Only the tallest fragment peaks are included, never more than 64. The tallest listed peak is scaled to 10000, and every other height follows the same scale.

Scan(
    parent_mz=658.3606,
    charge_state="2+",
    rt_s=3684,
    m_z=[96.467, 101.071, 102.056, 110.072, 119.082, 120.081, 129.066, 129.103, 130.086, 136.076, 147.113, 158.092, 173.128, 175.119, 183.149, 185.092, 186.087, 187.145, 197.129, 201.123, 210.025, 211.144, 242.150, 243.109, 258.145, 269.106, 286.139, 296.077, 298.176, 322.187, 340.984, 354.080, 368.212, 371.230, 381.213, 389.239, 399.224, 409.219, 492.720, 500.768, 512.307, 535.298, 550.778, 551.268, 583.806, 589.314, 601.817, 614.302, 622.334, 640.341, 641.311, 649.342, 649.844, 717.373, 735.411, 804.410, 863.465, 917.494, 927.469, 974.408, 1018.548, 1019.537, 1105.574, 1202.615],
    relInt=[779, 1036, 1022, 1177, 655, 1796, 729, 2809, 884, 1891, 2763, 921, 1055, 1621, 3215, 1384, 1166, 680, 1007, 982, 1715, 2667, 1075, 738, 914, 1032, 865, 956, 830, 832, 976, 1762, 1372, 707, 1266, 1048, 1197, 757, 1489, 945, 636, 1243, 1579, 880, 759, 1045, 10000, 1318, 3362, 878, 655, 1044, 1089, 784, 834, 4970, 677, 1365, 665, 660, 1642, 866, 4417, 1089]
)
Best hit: LPSTISQAELEK (high)
Modifications: none
Molecular formula: C57H98N14O21
Calculated monoisotopic mass: 1314.7031 Da
Mass error: +2.7 ppm
Share of listed intensity explained: 57%
Protein match: Serpentine receptor class gamma (WBGene00105455, A0A2A6BD33)
Residues: 449-460
Organism: Pristionchus pacificus
Residues the ladder does not order: A8-E9, L10-E11
Marked peaks: imm. Q 101.071; imm. E 102.056; y1-H2O 129.103; y1-NH3 130.086; y1 147.113; int. IS-CO 173.128; a2 183.149; int. PS 185.092; int. IS 201.123; b2 211.144; y2-H2O 258.145; int. PST 286.139; b3 298.176; y3-H2O 371.230; b4-H2O 381.213; y3 389.239; b4 399.224; y9-H2O 2+ 500.768; b5 512.307; y5 589.314; y11 2+ 601.817; parent-NH3 2+ 649.844; y6 717.373; y7 804.410; y8 917.494; b9 927.469; y9 1018.548; y10 1105.574; y11 1202.615

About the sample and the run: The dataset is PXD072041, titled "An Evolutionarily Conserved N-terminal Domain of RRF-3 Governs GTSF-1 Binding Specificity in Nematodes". The study's record names Caenorhabditis briggsae and Pristionchus pacificus. Experimental condition: material: whole animals (gravid adults); genotype: wild type; treatment: IgG control (rabbit IgG); time: adult; extract: immunoprecipitation. The digestion used trypsin. Acquisition: HCD on Q Exactive Plus.